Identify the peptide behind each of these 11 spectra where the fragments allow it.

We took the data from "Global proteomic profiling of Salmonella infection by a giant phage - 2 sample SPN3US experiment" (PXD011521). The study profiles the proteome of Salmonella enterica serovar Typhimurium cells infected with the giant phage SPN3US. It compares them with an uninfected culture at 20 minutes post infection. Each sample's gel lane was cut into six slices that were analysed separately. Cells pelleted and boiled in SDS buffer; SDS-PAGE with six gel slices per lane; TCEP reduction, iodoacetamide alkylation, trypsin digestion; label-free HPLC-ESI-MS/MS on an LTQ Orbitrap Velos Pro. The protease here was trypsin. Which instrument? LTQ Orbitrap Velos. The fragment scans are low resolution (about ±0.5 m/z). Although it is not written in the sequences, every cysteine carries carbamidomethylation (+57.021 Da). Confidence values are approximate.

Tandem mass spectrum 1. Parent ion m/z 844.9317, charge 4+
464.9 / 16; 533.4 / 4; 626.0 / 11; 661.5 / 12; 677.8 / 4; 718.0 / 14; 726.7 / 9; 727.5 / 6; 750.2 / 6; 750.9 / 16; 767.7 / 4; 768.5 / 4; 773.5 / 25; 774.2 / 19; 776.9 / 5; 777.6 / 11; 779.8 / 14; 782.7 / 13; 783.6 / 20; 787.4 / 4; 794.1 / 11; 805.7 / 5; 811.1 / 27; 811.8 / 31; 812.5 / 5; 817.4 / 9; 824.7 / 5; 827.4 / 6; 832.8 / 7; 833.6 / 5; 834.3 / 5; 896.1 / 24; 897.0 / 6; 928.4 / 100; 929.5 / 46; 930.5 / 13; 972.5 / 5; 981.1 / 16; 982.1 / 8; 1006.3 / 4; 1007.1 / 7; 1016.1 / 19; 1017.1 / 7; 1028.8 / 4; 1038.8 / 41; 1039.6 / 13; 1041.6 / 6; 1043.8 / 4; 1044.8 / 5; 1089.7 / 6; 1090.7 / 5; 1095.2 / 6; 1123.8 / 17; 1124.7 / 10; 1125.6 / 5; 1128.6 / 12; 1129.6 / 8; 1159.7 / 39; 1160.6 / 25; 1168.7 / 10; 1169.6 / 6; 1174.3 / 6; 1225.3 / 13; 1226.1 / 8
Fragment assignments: 928.4 is y8 | 464.9 is y8^2+ | 1041.6 is y9 +L | 1128.6 is y10 +S | 794.1 is y14^2+ | 1028.8 is y18^2+ | 533.4 is b9^2+ | 626.0 is b11^2+ +NA | 661.5 is b12^2+ +A | 718.0 is b13^2+ +L | 782.7 is b14^2+ +E | 896.1 is b16^2+ +NL | 1016.1 is b18^2+ +PE[Methyl] | 1089.7 is b19^2+ +F | 1168.7 is b21^2+ +AS | 1225.3 is b22^2+ +L | 817.4 is b22^3+ | 1159.7 is b21-H2O^2+ | 929.5 is y8 isotope | 1129.6 is y10 isotope
Candidate: HHQTYVNNANAALENLPE[Methyl]FASLPVEELITK
P(correct): 35%

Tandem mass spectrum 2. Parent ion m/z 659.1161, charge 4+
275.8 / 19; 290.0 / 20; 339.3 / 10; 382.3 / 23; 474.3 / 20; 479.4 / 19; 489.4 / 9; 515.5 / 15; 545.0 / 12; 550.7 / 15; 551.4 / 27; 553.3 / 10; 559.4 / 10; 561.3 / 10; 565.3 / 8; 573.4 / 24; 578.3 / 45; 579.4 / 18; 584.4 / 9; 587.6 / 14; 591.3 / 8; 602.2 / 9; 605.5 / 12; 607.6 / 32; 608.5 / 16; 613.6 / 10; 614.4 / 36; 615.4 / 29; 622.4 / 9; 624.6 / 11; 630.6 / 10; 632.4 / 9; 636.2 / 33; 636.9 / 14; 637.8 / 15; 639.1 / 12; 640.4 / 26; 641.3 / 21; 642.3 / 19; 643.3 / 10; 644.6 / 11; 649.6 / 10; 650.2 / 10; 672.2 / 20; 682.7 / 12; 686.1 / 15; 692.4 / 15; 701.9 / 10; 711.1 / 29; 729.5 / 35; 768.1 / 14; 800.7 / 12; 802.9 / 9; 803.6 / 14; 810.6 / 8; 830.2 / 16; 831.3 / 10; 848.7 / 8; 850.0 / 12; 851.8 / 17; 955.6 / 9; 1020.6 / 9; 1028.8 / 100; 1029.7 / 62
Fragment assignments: 474.3 is y4 | 573.4 is y5 +V | 729.5 is y7 +GV | 682.7 is y13^2+ | 711.1 is y14^2+ +G | 802.9 is y16^2+ +AI | 1028.8 is y20^2+ | 382.3 is b4 | 479.4 is b5 +P | 578.3 is b6 +V | 607.6 is b12^2+ | 636.2 is b13^2+ +G | 800.7 is b16^2+ +AEE | 561.3 is b6-NH3 | 579.4 is b6 isotope
Candidate: [Delta:H(2)C(2)]-LGANPVPLQLAIGAEEGFTGVVDLVK
P(correct): 40%

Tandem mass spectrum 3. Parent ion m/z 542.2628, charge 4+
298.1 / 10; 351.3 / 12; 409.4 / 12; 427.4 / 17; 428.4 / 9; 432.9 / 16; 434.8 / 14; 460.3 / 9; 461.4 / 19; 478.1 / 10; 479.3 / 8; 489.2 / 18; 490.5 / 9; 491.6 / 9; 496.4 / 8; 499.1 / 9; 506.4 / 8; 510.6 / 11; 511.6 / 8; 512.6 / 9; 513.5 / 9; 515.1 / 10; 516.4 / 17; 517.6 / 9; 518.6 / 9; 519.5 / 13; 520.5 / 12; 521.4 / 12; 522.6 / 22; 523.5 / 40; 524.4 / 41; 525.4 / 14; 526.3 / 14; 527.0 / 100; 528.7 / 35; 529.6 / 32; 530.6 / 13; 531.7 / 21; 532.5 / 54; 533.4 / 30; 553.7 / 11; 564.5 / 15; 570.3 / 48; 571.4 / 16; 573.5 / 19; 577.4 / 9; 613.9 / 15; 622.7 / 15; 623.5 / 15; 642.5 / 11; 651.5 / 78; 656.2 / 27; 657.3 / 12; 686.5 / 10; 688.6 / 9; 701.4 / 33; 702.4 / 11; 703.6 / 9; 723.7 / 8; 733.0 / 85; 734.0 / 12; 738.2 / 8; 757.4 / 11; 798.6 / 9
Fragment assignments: 570.3 is y4 | 701.4 is y5 +M | 573.5 is b10^2+ | 651.5 is b12^2+ +VG | 733.0 is b13^2+ +Y | 798.6 is b14^2+ +M | 723.7 is b13-H2O^2+ | 571.4 is y4 isotope | 702.4 is y5 isotope
Candidate: TGEQFERPVTVGYMYM[Oxidation]LK as its M+1 isotope
P(correct): 80%

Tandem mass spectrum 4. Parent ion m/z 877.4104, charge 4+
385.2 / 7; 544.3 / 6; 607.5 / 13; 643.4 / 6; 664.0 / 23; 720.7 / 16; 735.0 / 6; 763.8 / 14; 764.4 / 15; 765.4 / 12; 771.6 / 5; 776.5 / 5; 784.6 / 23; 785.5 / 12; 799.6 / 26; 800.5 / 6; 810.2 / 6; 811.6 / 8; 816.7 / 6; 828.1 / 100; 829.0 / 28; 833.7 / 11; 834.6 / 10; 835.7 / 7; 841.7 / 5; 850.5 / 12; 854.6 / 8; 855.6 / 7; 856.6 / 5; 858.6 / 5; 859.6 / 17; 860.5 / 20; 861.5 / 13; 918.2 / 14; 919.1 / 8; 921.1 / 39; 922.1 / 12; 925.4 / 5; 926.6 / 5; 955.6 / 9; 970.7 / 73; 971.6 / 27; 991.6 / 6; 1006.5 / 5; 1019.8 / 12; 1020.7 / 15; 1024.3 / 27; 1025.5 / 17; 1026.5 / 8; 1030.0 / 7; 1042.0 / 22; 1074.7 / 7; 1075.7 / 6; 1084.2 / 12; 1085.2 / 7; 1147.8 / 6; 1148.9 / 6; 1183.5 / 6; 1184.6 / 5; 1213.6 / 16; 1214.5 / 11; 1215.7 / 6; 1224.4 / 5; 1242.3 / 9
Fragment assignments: 1213.6 is y10 | 607.5 is y10^2+ | 664.0 is y11^2+ +I | 720.7 is y12^2+ +L | 828.1 is y15^2+ +GAS | 921.1 is y17^2+ +SV | 970.7 is y18^2+ +V | 1084.2 is y20^2+ +QV | 1242.3 is y23^2+ +STQ | 385.2 is b3 +[Acetyl]-DQV | 810.2 is b6 +DYM[Oxidation] | 925.4 is b7 +D | 1024.3 is b8 +V | 955.6 is b17^2+ | 1006.5 is b8-H2O | 918.2 is b16-H2O^2+ | 799.6 is y14^2+ or y22^3+ | 1025.5 is b8 isotope | 1214.5 is y10 isotope
Candidate: [Acetyl]-DQVDYM[Oxidation]DVSTQQVVSVGASLIPFLEHDDANR
P(correct): 80%

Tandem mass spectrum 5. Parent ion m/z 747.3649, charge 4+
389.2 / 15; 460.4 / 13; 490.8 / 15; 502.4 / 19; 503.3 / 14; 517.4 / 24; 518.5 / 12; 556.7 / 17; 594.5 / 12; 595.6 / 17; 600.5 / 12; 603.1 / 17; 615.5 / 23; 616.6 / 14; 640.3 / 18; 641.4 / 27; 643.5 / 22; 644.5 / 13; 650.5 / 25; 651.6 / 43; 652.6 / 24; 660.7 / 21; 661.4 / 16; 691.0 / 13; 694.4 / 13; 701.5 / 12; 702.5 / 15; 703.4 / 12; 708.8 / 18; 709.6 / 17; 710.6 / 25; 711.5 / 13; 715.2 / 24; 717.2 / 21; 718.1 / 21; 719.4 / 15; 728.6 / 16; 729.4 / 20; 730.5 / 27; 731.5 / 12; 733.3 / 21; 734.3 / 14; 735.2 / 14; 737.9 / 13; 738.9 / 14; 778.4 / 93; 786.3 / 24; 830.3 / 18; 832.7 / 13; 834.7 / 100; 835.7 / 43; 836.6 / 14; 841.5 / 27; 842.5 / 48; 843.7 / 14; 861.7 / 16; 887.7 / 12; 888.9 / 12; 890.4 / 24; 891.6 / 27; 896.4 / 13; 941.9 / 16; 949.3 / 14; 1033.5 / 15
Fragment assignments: 389.2 is y3 +VDR | 615.5 is y5 +II | 730.5 is y6 +D | 842.5 is y15^2+ | 502.4 is y4 or b4 | 786.3 is y14^2+ or y21^3+ | 731.5 is y6 isotope
Candidate: VWTDEESNQTIIAGM[Dioxidation]GELHLDIIVDR
P(correct): 35%

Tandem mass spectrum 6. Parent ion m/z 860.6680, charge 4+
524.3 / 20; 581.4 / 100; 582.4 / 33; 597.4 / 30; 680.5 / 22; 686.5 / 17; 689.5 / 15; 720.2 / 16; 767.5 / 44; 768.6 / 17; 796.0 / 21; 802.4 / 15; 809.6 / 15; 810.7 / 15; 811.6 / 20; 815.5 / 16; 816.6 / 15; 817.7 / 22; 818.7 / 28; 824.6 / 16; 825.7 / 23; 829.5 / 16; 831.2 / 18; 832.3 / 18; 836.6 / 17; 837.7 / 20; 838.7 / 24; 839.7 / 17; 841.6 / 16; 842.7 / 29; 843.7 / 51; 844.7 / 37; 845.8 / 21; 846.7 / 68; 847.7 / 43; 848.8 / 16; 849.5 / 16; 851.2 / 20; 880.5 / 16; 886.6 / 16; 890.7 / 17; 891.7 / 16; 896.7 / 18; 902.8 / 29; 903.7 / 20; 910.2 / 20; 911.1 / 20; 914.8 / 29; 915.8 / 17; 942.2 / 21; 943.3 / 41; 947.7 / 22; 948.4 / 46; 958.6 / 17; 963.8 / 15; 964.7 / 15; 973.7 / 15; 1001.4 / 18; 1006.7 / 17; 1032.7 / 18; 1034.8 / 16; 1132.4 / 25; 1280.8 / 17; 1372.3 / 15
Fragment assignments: none made
Candidate: none found

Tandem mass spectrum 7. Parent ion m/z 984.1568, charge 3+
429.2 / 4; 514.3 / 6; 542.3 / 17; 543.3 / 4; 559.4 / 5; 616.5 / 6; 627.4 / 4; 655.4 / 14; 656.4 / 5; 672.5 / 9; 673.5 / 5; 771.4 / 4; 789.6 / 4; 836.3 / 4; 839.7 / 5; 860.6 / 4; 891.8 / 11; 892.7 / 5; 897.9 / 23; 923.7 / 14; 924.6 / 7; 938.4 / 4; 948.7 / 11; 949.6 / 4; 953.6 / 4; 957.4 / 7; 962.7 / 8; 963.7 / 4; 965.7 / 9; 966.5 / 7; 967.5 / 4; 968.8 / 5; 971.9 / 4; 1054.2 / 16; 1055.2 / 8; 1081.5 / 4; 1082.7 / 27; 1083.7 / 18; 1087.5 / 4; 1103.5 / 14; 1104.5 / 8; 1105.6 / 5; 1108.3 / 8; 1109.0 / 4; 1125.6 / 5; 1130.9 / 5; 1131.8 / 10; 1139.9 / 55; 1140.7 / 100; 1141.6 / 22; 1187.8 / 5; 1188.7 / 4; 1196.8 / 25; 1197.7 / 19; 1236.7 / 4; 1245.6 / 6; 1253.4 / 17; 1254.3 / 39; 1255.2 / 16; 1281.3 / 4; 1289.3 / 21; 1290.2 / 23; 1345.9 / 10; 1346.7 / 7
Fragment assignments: 1103.5 is y9 | 923.7 is y16^2+ | 1054.2 is y18^2+ +FN | 1082.7 is y19^2+ +G | 1139.9 is y20^2+ +N[Deamidated] | 1196.8 is y21^2+ +L | 1253.4 is y22^2+ +N | 1289.3 is y23^2+ +A | 1345.9 is y24^2+ +L | 897.9 is y24^3+ | 559.4 is b5 | 672.5 is b6 +L | 542.3 is b5-NH3 | 655.4 is b6-NH3 | 1087.5 is b10-H2O | 543.3 is b5-NH3 isotope | 656.4 is b6-NH3 isotope | 673.5 is b6 isotope | 1104.5 is y9 isotope
Candidate: FLLANLN[Deamidated]GFNPATDMVKPEEM[Oxidation]VVLDR
P(correct): 60%
Lower-ranked matches: FLLANLN[Deamidated]GFNPATDMVKP[Oxidation]EEMVVLDR (5%); FLLANLNGFN[Deamidated]PATDMVKPEEM[Oxidation]VVLDR (5%)

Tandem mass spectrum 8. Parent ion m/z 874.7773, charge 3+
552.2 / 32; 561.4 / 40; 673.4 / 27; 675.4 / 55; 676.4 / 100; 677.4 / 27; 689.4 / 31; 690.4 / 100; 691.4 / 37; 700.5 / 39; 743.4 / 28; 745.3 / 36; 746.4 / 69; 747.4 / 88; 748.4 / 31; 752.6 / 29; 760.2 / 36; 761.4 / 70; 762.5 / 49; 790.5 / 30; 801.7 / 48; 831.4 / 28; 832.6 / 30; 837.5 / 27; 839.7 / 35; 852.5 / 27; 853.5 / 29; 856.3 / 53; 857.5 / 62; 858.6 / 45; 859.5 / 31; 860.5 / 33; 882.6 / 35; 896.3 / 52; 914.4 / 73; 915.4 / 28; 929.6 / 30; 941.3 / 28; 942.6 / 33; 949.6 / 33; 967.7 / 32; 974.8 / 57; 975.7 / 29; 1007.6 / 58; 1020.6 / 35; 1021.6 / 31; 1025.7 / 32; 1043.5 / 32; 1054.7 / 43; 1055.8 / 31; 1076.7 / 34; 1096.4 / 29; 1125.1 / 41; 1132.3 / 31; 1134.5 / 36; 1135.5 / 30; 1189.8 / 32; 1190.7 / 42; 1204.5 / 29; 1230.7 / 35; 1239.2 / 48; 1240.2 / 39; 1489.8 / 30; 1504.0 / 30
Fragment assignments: 561.4 is y5 | 675.4 is y6 +N | 746.4 is y7 +A | 790.5 is y14^2+ | 700.5 is b7 | 914.4 is b9 +TI | 1043.5 is b10 +E | 1190.7 is b11 +F | 752.6 is b14^2+ +AE[Methyl]V | 882.6 is b16^2+ +LM[Oxidation] | 974.8 is b18^2+ +IA | 743.4 is b14-H2O^2+ | 915.4 is b9 isotope
Candidate: LDIATGETIEFAE[Methyl]VLM[Oxidation]IANGEEVK
P(correct): 20%
Lower-ranked matches: LDIATGETIEFAEVLM[Oxidation]IANGE[Methyl]EVK (5%); LDIATGETIEFAEVLM[Oxidation]IANGEE[Methyl]VK (5%)

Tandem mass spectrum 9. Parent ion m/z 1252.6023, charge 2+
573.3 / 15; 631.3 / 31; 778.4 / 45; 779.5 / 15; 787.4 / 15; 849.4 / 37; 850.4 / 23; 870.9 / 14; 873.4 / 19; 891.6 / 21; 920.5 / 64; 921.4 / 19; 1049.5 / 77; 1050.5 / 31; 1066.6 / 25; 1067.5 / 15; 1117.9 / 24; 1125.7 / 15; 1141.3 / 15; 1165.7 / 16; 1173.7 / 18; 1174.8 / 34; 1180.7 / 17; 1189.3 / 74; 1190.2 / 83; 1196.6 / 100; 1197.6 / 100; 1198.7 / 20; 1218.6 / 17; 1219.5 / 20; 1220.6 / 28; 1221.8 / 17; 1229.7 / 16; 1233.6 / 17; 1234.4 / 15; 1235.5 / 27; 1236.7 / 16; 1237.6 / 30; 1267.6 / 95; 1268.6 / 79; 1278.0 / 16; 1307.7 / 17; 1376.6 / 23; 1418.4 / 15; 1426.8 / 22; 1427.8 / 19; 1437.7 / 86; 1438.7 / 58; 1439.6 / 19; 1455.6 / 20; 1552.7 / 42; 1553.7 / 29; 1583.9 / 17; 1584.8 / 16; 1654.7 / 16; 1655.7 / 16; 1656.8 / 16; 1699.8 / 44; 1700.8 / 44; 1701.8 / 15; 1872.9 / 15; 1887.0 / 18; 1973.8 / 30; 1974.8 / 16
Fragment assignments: 631.3 is y6 | 778.4 is y7 +F | 849.4 is y8 +A | 920.5 is y9 +A | 1049.5 is y10 +E | 1196.6 is y11 +F | 1267.6 is y12 +A | 1437.7 is y14 +GL | 1552.7 is y15 +D | 1699.8 is y16 +F | 1117.9 is y21^2+ | 1174.8 is y22^2+ +L | 1067.5 is b10 | 1237.6 is b12 +GL | 1455.6 is b14 +AF | 1165.7 is y22-H2O^2+ | 787.4 is b8-H2O | 1219.5 is b12-H2O | 1220.6 is b12-NH3 | 779.5 is y7 isotope | 850.4 is y8 isotope | 921.4 is y9 isotope | 1050.5 is y10 isotope | 1268.6 is y12 isotope | 1438.7 is y14 isotope | 1553.7 is y15 isotope | 1700.8 is y16 isotope
Candidate: GVLFN[Deamidated]SGEFDGLAFEAAFNAIADK
P(correct): 50%
Lower-ranked matches: GVLFNSGEFDGLAFEAAFNAIADK as its M+1 isotope (10%)

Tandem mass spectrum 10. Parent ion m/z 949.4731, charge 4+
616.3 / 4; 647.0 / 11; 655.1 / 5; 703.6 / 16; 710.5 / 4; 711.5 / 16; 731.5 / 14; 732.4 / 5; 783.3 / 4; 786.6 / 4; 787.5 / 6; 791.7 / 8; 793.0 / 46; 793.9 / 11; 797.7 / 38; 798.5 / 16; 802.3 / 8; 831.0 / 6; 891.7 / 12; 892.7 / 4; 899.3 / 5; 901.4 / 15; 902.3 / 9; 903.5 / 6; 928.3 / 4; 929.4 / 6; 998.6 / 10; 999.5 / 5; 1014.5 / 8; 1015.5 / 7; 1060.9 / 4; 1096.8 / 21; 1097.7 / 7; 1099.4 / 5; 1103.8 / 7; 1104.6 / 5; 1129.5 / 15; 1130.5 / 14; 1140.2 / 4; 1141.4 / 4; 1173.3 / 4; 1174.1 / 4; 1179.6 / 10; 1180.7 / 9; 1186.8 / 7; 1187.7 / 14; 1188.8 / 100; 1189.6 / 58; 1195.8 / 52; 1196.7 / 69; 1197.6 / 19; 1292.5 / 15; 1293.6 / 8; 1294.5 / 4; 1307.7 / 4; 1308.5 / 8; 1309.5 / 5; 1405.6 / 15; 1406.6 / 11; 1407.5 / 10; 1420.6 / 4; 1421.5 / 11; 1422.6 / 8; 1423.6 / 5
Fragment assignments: none made
Candidate: unidentified

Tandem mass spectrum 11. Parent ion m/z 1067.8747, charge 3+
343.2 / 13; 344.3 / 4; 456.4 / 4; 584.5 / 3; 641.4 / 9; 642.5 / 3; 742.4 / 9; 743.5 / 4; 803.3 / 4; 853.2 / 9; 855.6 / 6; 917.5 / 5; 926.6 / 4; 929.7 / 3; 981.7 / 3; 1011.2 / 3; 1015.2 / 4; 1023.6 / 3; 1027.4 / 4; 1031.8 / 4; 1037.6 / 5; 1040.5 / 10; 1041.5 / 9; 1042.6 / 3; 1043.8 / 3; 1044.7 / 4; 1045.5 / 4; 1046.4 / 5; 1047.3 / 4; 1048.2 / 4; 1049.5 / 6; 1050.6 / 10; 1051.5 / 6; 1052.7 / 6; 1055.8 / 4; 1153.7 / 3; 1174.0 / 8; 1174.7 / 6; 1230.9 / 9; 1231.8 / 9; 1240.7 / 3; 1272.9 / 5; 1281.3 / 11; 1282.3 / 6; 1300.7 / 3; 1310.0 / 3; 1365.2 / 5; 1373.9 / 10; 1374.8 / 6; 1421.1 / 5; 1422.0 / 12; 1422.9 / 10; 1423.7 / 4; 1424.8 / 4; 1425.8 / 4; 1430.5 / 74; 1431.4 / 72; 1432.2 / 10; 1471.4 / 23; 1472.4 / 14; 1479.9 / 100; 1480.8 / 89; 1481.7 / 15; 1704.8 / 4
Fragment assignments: 343.2 is y3 +VPK | 456.4 is y4 +I | 641.4 is y6 +GQ | 742.4 is y7 +T | 855.6 is y8 +L | 926.6 is y9 +A | 1040.5 is y10 +N | 1153.7 is y11 +L | 1240.7 is y12 +S | 1046.4 is b10 | 803.3 is b15^2+ | 1704.8 is b16 +V | 853.2 is b16^2+ | 981.7 is b19^2+ +GAE | 1174.0 is b23^2+ | 1230.9 is b24^2+ +L | 1281.3 is b25^2+ +T | 1373.9 is b27^2+ +GQ | 1430.5 is b28^2+ +I | 1479.9 is b29^2+ +V | 1023.6 is y10-NH3 | 1300.7 is b26-H2O^2+ | 642.5 is y6 isotope | 743.5 is y7 isotope | 1047.3 is b10 isotope
Candidate: HIGPDAAQQQEMLN[Deamidated]AVGAESLNALTGQIVPK
P(correct): 25%
Lower-ranked matches: HIGPDAAQQQ[Deamidated]EMLNAVGAESLNALTGQIVPK (20%); HIGPDAAQQ[Deamidated]QEMLNAVGAESLNALTGQIVPK (20%); HIGPDAAQ[Deamidated]QQEMLNAVGAESLNALTGQIVPK (20%)